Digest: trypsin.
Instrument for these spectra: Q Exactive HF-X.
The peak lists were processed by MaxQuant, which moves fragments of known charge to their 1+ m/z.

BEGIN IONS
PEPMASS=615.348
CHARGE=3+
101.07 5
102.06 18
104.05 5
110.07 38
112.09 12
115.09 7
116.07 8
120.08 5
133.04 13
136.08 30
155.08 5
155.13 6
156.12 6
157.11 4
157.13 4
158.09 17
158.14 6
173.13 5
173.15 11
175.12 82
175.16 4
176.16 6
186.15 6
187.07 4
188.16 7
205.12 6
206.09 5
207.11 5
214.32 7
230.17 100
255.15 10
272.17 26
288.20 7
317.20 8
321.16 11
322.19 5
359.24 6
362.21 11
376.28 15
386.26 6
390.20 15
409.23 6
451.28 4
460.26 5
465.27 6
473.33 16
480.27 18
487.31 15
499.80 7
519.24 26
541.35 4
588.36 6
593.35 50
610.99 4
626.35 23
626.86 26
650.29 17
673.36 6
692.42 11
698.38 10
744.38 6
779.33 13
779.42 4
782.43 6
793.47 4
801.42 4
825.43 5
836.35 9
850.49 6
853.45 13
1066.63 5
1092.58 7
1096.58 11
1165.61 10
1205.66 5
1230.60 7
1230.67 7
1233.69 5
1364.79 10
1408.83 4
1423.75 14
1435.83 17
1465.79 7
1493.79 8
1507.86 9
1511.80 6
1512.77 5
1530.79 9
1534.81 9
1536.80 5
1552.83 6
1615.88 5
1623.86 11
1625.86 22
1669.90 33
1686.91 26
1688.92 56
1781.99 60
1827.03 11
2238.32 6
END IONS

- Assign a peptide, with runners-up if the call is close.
  #1 EK(+229.16)YEK(+229.16)DIAAYR (99%)

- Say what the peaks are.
  intact tag = 230.17, y1 = 175.12, y5 = 593.35, imm Y = 136.08, b6++ iso1 = 626.86, b6++ = 626.35, a1 = 102.06, y1-NH3 = 158.09, b8 = 1435.83, b2 = 487.31, imm R-NH3 = 112.09, y2-NH3 = 321.16, b7 = 1364.79, b6-H2O = 1233.69, y1-H2O = 157.11, b4 = 779.42

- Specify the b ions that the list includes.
  b2, b4, b6, b7 and b8.

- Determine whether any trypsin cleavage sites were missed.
  2 missed: after K2 and K5.

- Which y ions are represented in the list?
  y1 and y5.